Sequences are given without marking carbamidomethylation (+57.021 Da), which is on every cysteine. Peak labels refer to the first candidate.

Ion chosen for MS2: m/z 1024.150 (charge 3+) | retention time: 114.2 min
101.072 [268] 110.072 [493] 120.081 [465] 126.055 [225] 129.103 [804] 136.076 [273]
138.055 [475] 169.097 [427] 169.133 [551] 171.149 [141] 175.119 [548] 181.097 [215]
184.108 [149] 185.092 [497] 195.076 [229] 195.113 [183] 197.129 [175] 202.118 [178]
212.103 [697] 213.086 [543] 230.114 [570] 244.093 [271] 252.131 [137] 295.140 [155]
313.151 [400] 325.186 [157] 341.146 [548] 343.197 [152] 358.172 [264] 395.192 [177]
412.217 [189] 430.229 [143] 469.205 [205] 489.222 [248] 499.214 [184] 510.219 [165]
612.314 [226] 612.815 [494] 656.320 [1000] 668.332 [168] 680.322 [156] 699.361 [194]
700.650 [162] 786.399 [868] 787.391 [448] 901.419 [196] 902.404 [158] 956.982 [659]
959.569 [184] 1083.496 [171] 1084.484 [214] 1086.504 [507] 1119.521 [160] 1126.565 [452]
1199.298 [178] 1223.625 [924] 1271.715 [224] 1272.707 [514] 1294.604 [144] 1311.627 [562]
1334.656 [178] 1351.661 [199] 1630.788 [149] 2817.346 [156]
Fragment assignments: 175.119 (y1+) | 489.222 (y4+) | 699.361 (y6+) | 786.399 (y7+) | 901.419 (y8+) | 1126.565 (y10+) | 1223.625 (y11+) | 612.314 (y11++) | 1086.504 (y19++) | 230.114 (b2+) | 343.197 (b3+) | 430.229 (b4+) | 1334.656 (y12-NH3+) | 212.103 (b2-H2O+) | 213.086 (b2-NH3+) | 325.186 (b3-H2O+) | 412.217 (b4-H2O+) | 101.072 (a1+) | 202.118 (a2+) | 341.146 (internal PDQ) | 469.205 (internal PDQQ) | 136.076 (immonium Y) | 612.815 (y11++ isotope)
Peptide matches:
#1 QTLSPDQQPTAWSYDQPPKDSPLGPCR with an M+1 precursor (85%)
Modified residues: only the fixed ones; Chemical formula: C133H201N37O45S; Cleavages seen: 11 of 26; From protein: Phosphatidylinositol 3,4,5-trisphosphate 5-phosphatase 1 (INPP5D, Q92835); Residues whose order the peaks leave open: Q1-T2, P5-Q8, P9-Q16, P18-K19, P22-L23, G24-C26

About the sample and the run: Origin (species): Homo sapiens. Sample details: material: peripheral blood mononuclear cells; treatment: untreated control; extract: nuclear proteins; method: Q Exactive LC-MS/MS. For digestion, trypsin was used. The technique used to fragment the peptides was HCD.